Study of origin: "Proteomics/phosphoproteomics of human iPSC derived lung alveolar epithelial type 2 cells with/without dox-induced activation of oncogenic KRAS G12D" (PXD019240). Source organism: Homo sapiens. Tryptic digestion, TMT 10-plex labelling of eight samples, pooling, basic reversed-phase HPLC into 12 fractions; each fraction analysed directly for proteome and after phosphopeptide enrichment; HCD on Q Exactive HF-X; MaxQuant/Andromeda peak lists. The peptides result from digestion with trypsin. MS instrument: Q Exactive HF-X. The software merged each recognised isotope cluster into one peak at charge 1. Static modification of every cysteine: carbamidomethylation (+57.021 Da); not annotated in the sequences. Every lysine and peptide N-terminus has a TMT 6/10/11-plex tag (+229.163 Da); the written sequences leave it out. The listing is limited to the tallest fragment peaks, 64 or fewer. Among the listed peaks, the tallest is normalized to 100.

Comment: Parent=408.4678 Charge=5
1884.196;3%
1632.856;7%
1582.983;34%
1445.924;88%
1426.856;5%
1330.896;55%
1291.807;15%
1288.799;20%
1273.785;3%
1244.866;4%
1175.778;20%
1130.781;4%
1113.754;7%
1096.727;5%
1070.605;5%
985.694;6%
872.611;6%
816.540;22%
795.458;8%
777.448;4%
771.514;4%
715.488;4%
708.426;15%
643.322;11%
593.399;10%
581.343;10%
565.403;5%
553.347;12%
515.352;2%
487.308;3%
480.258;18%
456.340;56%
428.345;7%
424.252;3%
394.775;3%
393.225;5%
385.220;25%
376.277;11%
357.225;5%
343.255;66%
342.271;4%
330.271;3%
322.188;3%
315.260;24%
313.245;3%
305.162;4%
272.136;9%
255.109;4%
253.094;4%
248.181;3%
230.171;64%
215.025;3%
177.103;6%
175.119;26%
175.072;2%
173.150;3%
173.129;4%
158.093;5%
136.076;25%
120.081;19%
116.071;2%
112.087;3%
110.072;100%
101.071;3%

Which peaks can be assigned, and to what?
y1 +R: 175.12
y5: 1130.78
y7 +SL: 1330.90
y8 +D: 1445.92
y9 +H: 1582.98
b1 +I: 343.26
b2 +I: 456.34
b3 +H: 593.40
b4 +D: 708.43
b5 +S: 795.46
y1-NH3: 158.09
y2-NH3: 515.35
y3-NH3: 872.61
y4-NH3: 985.69
y5-NH3: 1113.75
b5-H2O: 777.45
a1: 315.26
a2: 428.35
a3: 565.40
internal-HD: 253.09
immonium Q: 101.07
immonium H: 110.07
immonium R-NH3: 112.09
whole tag: 230.17

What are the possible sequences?
IIHDSLQLKKR - near certain